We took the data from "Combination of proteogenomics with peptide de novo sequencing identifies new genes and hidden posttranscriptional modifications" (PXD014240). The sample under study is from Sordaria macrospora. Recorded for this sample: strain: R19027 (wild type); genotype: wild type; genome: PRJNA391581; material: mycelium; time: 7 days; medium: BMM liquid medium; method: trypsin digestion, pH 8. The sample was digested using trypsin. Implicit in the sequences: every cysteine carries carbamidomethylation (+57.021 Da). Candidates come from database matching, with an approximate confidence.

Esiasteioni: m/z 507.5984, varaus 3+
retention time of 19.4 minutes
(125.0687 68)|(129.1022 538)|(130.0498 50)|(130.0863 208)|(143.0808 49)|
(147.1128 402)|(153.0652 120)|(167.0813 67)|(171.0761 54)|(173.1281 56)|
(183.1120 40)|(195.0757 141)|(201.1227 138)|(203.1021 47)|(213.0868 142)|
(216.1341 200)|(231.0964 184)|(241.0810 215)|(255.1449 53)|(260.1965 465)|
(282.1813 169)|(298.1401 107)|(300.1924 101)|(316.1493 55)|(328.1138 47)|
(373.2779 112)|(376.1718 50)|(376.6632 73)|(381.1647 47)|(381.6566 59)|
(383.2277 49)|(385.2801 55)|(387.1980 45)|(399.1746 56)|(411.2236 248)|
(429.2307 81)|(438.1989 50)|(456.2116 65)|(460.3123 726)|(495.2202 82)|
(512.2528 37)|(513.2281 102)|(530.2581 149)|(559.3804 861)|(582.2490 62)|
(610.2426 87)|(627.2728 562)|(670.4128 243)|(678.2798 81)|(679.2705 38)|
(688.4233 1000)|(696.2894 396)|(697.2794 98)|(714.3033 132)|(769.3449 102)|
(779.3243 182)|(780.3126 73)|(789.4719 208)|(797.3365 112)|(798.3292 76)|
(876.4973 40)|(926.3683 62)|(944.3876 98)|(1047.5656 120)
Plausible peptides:
1. EESKGNSTQ(deam)VSLIK, confident
Mods: deamidation on Q9 | Calculated monoisotopic mass: 1519.7730 Da | Precursor mass error: +0.3 ppm | Share of listed intensity explained: 70% | From protein: 14-3-3 domain-containing protein (SMACR_00625, A0A8S8ZRF9) | Residues: 69-82 | Taxon: Sordaria macrospora | Neutral mass: 1519.773 Da | Stretches of unproven order: E1-K4, G5-N6
Peaks accounted for:
(125.0687 68) none|(129.1022 538) y1-H2O|(130.0498 50) none|(130.0863 208) y1-NH3|(143.0808 49) none|
(147.1128 402) y1|(153.0652 120) none|(167.0813 67) none|(171.0761 54) none|(173.1281 56) internal SL-CO|
(183.1120 40) internal SL-H2O|(195.0757 141) none|(201.1227 138) internal SL|(203.1021 47) none|(213.0868 142) none|
(216.1341 200) internal SK|(231.0964 184) a2|(241.0810 215) b2-H2O|(255.1449 53) none|(260.1965 465) y2|
(282.1813 169) internal VSL-H2O|(298.1401 107) internal Q(deam)VS-H2O|(300.1924 101) internal VSL|(316.1493 55) internal Q(deam)VS|(328.1138 47) b3-H2O|
(373.2779 112) y3|(376.1718 50) none|(376.6632 73) none|(381.1647 47) none|(381.6566 59) none|
(383.2277 49) none|(385.2801 55) none|(387.1980 45) internal SKGN|(399.1746 56) none|(411.2236 248) none|
(429.2307 81) internal Q(deam)VSL|(438.1989 50) none|(456.2116 65) b4-H2O|(460.3123 726) y4|(495.2202 82) none|
(512.2528 37) none|(513.2281 102) b5-H2O|(530.2581 149) none|(559.3804 861) y5|(582.2490 62) none|
(610.2426 87) none|(627.2728 562) b6-H2O|(670.4128 243) y6-H2O|(678.2798 81) none|(679.2705 38) none|
(688.4233 1000) y6|(696.2894 396) none|(697.2794 98) none|(714.3033 132) b7-H2O|(769.3449 102) none|
(779.3243 182) none|(780.3126 73) none|(789.4719 208) y7|(797.3365 112) none|(798.3292 76) none|
(876.4973 40) y8|(926.3683 62) none|(944.3876 98) b9-H2O|(1047.5656 120) y10